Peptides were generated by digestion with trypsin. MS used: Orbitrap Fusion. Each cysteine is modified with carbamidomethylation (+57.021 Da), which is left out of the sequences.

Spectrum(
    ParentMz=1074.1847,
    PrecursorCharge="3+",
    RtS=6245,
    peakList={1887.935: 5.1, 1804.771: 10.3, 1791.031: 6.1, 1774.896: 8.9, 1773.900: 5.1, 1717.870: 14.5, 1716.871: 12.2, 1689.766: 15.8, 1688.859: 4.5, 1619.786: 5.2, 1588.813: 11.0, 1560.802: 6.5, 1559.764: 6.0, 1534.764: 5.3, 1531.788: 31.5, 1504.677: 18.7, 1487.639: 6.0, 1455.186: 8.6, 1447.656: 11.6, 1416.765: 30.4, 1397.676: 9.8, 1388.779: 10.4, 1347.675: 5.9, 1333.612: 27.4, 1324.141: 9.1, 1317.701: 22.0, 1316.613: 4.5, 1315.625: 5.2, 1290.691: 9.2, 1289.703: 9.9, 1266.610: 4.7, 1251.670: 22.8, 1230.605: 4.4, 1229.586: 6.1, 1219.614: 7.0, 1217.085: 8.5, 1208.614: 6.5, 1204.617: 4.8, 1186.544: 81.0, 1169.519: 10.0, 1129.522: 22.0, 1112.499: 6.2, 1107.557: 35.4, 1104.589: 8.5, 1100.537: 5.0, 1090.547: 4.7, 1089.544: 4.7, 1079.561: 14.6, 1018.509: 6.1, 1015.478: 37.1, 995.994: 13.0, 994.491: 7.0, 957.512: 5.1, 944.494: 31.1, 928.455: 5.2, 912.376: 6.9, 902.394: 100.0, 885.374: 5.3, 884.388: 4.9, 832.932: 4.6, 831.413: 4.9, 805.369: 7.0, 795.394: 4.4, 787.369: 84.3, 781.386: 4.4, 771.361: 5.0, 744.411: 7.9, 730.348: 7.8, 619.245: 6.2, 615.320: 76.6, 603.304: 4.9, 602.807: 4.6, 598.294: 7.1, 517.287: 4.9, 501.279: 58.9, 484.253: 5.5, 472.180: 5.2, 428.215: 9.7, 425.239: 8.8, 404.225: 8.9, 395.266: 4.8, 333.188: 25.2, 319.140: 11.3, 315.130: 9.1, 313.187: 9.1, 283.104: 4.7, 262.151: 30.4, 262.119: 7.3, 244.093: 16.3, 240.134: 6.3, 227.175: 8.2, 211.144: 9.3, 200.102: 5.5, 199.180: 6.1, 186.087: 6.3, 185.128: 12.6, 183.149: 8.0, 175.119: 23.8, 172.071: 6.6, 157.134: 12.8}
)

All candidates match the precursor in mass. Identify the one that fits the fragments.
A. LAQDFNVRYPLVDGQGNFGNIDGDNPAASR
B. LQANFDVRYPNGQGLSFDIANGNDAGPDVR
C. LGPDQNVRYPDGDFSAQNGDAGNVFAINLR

Answer: A, LAQDFNVRYPLVDGQGNFGNIDGDNPAASR. Matches (b and y ions) = 33 for A, 10 for B and 2 for C.

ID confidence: 99%
What each peak is: y9 (902.394); y8 (787.369); y12 (1186.544); y6 (615.320); y5 (501.279); y10 (1015.478); b9 (1107.557); b13 (1531.788); b8 (944.494); y2 (262.151); b12 (1416.765); y13 (1333.612); y3 (333.188); y1 (175.119); b11 (1317.701); y11 (1129.522); y15 (1504.677); internal QD (244.093); y17 (1689.766); a9 (1079.561); b15+i (1717.870); a2 (157.134); b2 (185.128); b15 (1716.871); y14 (1447.656); internal GNF (319.140); b14 (1588.813); y18 (1804.771); y12-17 (1169.519); a11 (1289.703); b4 (428.215); internal PL (211.144); internal AQD (315.130); b3 (313.187); y4 (404.225); b16+i (1774.896); internal PLVD (425.239); y23^2 (1217.085); internal PL-28 (183.149); y7 (730.348); internal FN (262.119); y6-17 (598.294); internal GN (172.071); internal GQ (186.087); internal PAA (240.134); y11-17 (1112.499); y15-17 (1487.639); internal AQ (200.102); y5-17 (484.253); y9-17 (885.374); b16 (1773.900); b17 (1887.935); b7-17 (771.361); internal FNVR (517.287); y9-18 (884.388); b10^2+i (603.304); b10 (1204.617); b9-18+i (1090.547); y24^2 (1266.610); b9-18 (1089.544); b10^2 (602.807)